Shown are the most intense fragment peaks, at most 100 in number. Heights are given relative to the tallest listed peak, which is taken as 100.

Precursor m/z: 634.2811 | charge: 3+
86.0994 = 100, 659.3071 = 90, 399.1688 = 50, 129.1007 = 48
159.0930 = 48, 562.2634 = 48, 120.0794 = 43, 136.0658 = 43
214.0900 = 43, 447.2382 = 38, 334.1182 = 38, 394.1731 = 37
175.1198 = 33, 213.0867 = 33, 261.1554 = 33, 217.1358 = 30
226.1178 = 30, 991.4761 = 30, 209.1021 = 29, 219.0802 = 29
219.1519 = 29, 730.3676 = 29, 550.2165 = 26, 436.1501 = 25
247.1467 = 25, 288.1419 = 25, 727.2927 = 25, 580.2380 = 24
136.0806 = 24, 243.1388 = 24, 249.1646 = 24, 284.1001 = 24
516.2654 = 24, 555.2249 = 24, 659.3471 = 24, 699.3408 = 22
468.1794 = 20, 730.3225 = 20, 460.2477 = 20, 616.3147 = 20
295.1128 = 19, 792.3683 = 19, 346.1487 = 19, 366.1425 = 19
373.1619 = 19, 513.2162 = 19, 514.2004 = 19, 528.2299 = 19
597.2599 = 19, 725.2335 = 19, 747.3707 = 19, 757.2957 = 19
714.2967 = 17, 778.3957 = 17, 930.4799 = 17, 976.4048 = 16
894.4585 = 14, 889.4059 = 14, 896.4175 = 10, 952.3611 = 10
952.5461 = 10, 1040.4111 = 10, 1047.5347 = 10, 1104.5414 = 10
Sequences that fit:
1) VFM[Oxidation]ADFEDSLAPDWNK	99%
Modifications: oxidation on M3 | Molecular formula: C86H121N19O28S | Theoretical neutral mass: 1899.8349 Da | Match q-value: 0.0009 | Source protein: Malate synthase A (aceB, P08997) | Organism: Escherichia coli | Precursor neutral mass: 1899.821 Da | Order taken from the database: V1-F2, A4-D5, F6-D8, S9-A11, N15-K16
What each peak is: 120.0794 Imm-F | 129.1007 y1-H2O | 159.0930 Imm-W | 219.1519 a2 | 247.1467 b2 | 261.1554 y2 | 394.1731 b3 | 399.1688 int(PDW) | 447.2382 y3 | 562.2634 y4 | 580.2380 b5 | 659.3071 y5 | 930.4799 y8 | 1040.4111 b9-H2O

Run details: The sample material stems from Escherichia coli. Recorded for this sample: extract: phosphopeptide enrichment. Protease for the digest: trypsin. Spectra were acquired on TripleTOF 5600.